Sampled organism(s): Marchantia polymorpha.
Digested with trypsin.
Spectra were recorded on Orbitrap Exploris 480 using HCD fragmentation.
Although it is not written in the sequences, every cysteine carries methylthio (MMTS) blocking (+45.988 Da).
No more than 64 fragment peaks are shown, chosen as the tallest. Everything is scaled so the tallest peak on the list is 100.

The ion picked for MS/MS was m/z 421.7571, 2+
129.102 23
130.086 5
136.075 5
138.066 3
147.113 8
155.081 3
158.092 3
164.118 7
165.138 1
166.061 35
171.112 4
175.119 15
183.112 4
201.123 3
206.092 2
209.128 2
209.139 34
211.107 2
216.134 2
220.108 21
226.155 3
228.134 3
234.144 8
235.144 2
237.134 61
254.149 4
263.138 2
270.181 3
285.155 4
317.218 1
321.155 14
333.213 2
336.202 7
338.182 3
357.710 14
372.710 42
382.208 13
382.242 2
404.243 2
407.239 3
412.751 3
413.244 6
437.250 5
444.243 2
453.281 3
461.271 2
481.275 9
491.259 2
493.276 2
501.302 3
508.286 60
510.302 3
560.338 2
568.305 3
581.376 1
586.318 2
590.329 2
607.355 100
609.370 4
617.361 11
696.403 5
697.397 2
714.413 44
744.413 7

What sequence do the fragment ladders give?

From precursor m/z 421.7571 and charge 2+, the neutral mass comes to 841.500 Da.

y ladder as read from the C-terminus, with water plus a proton (19.018) as the base:
y1 147.113: +128.095 = K
y2 234.144: +87.031 = S
y3 333.213: +99.069 = V
y4 461.271: +128.058 = Q
y5 560.338: +99.067 = V
y6 617.361: +57.023 = G
y7 714.413: +97.052 = P
Interval from the last y ion to the full peptide (MH+): 128.09 = K

From a start of one proton (1.007), the b ions read from the N-terminal end:
b2 226.155: +225.148 = a gap, perhaps K + P
b ion 382.242: +156.087 = a gap, perhaps R, or G + V
b ion 510.302: +128.060 = Q
b ion 609.370: +99.068 = V
b ion 696.403: +87.033 = S
Mass difference, last b ion to MH+ minus H2O: 128.09 = K

We match the spectrum to KPGVQVSK, calculated mass 841.502 Da.

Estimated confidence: 99%
Labelled peaks: 129.102 = y1-H2O; 130.086 = y1-NH3; 147.113 = y1; 183.112 = b4-NH3 2+; 209.128 = b2-NH3; 216.134 = y2-H2O; 226.155 = b2; 234.144 = y2; 254.149 = int(PGV); 285.155 = int(GVQ); 333.213 = y3; 357.710 = y7 2+; 382.208 = int(PGVQ); 382.242 = b4; 412.751 = precursor-H2O 2+; 413.244 = precursor-NH3 2+; 444.243 = y4-NH3; 461.271 = y4; 481.275 = int(PGVQV); 493.276 = b5-NH3; 510.302 = b5; 560.338 = y5; 568.305 = int(PGVQVS); 581.376 = a6; 609.370 = b6; 617.361 = y6; 696.403 = b7; 714.413 = y7